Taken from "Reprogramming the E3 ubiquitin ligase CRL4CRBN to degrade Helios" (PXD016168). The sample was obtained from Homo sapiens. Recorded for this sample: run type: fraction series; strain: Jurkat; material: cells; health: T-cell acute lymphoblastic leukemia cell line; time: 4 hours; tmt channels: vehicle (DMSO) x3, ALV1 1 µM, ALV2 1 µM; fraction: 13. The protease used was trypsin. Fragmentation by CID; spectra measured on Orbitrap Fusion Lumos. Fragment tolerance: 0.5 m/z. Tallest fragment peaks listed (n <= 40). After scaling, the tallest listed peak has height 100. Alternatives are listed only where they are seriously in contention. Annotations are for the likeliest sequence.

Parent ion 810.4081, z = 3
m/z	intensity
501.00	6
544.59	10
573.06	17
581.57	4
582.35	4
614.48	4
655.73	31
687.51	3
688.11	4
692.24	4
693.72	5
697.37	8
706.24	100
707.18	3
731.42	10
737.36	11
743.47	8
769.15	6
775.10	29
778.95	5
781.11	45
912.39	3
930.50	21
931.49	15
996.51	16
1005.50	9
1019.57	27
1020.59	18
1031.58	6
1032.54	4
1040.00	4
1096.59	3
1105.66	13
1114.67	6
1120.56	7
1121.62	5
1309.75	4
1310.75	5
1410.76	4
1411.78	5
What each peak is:
1019.57  y12
1120.56  y13
1411.78  y16
614.48  b4
743.47  b5
1105.66  b9
1309.75  b11
655.73  b11++
1410.76  b12
706.24  b12++
1005.50  b20++ or y22-H2O++
1020.59  y12 isotope
1121.62  y13 isotope
Possible sequences:
#1 (+229.16)-ATLVESSTSGFTPGGGGSSVSMIA, probability 90%
Mods: a TMT 6/10/11-plex tag on the N-terminus
Chemical formula: C100[13C]4H170N25[15N]O38S
Calculated monoisotopic mass: 2428.1995 Da
Precursor mass error: +1.2 ppm
Matched intensity: 48%
Bond coverage: 6 of 23
Protein's organism: Homo sapiens
Specificity: one end was not made by the enzyme